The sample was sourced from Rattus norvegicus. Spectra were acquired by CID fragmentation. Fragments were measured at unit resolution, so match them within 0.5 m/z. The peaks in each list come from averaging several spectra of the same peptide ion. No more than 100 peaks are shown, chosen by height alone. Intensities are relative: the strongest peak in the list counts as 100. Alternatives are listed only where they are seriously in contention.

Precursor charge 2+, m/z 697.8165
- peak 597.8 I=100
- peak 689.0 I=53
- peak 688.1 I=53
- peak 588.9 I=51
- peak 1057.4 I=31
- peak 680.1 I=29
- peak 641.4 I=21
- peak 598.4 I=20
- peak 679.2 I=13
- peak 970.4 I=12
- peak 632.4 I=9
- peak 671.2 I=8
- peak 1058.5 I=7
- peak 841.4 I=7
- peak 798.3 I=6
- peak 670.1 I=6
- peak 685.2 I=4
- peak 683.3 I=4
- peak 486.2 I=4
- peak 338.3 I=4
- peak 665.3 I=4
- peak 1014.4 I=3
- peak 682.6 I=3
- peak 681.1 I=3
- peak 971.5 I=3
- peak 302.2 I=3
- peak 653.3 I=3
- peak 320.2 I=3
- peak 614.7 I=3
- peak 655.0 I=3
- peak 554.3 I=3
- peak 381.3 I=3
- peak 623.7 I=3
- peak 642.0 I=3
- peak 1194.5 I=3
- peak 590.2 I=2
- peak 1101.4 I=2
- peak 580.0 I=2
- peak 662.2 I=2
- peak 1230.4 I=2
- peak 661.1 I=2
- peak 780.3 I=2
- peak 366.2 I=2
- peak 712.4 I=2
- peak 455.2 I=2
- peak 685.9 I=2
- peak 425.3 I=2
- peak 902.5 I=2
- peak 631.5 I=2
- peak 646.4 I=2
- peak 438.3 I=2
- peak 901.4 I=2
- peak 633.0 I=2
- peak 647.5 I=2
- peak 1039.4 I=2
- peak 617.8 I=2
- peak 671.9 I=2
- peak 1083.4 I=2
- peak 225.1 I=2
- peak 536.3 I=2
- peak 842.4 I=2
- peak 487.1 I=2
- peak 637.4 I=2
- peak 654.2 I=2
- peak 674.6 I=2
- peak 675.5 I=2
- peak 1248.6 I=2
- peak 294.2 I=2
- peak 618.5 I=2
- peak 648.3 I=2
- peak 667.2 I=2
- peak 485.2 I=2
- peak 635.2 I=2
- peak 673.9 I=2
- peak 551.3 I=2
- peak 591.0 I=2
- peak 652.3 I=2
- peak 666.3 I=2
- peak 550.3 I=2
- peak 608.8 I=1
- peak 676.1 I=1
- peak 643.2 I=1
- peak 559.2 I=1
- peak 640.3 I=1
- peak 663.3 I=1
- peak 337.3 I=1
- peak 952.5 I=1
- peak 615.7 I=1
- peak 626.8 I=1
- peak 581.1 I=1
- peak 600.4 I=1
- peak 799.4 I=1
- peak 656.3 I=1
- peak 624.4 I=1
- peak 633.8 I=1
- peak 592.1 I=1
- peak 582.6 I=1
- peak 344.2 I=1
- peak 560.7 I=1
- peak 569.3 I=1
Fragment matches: {"381.3": "y3 +SFK", "712.4": "y6 +DCL", "841.4": "y7 +E", "970.4": "y8 +E", "1057.4": "y9 +S", "1194.5": "y10 +H", "597.8": "y10++", "641.4": "y11++ +S", "338.3": "b3 +ISH", "425.3": "b4 +S", "554.3": "b5 +E", "683.3": "b6 +E", "798.3": "b7 +D", "901.4": "b8 +C", "1014.4": "b9 +L", "1101.4": "b10 +S", "588.9": "y10-H2O++", "632.4": "y11-H2O++", "320.2": "b3-H2O", "665.3": "b6-H2O", "780.3": "b7-H2O", "689.0": "p-H2O++", "666.3": "b6-H2O isotope", "799.4": "b7 isotope", "842.4": "y7 isotope", "971.5": "y8 isotope", "1058.5": "y9 isotope"}
Assignment: ISHSEEDCLSFK
Estimated probability: 0.99
Not ruled out: nothing close
Modifications: none
Formula: C59H91N15O22S
Monoisotopic mass: 1393.6184 Da
Intensity explained: 57%
Order not fixed by the main ion series: F11-K12